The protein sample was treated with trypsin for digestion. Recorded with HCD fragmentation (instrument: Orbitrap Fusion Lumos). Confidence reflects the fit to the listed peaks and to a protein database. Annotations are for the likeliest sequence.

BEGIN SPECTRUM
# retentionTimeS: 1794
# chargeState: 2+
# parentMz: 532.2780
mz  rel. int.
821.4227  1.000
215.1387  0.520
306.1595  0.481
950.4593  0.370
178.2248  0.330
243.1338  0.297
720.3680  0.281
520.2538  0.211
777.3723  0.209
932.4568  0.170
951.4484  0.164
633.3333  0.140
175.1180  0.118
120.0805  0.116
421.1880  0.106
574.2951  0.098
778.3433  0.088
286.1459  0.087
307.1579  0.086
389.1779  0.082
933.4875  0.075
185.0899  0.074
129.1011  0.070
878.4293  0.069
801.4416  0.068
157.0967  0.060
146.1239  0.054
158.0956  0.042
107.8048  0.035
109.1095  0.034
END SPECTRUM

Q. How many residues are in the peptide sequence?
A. It contains 9 residues.

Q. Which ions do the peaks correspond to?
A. y1 (175.1180), a2 (215.1387), b2 (243.1338), y2 (306.1595), y3 (421.1880), y4 (520.2538), y5 (633.3333), y6 (720.3680), y7 (821.4227), y8-18 (932.4568), y8 (950.4593)

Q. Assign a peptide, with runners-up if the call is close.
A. {"IETSLVDMR": "99%"}

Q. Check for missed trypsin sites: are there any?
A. No, none.